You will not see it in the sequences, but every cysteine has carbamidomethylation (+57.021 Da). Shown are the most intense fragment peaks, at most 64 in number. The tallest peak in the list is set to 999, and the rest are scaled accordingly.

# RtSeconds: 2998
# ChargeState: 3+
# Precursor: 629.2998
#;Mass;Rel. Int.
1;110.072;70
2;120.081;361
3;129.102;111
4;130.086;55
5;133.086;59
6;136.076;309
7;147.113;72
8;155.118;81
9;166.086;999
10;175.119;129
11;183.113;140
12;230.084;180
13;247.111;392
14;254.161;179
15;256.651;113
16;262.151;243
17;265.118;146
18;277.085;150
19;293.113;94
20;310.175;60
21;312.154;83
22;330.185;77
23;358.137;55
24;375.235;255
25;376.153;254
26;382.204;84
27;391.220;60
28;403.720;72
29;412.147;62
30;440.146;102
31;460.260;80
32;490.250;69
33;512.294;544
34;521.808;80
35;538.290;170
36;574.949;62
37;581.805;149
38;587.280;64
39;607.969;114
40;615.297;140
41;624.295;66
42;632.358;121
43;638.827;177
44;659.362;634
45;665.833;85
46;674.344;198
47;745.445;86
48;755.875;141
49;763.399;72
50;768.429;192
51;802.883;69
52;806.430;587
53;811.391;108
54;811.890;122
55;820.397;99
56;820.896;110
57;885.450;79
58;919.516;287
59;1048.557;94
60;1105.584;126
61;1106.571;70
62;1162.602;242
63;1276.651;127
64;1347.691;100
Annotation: y1 175.119, y2 262.151, y3 375.235, y4 512.294, y4(2+) 256.651, y5 659.362, y5(2+) 330.185, y6 806.430, y6(2+) 403.720, y7 919.516, y7(2+) 460.260, y8 1048.557, y9 1105.584, y10 1162.602, y10(2+) 581.805, y11 1276.651, y11(2+) 638.827, y12 1347.691, y12(2+) 674.344, y13(2+) 755.875, y14(2+) 820.397, b2 247.111, b3 376.153, y12-NH3(2+) 665.833, y14-H2O(2+) 811.391, y14-NH3(2+) 811.890, b2-CH4SO 183.113, b3-CH4SO 312.154, precursor-CH4SO(3+) 607.969, internal EY-CO 265.118, internal M[Oxidation]E 277.085, internal EY 293.113, internal NGGE 358.137, internal M[Oxidation]EY 440.146, immonium H 110.072, immonium F 120.081, immonium Y 136.076, y14(2+) isotope 820.896
Best match: VM[Oxidation]EYANGGELFFHLSR
Probability correct: 99%
Also possible: none in contention
Modifications: oxidation on M2
Molecular formula: C85H124N22O25S
Calculated mass: 1884.8829 Da
Error: -2.8 ppm
Observed mass: 1884.878 Da

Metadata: The biological source of the sample is Homo sapiens. Fragment ions were generated by HCD.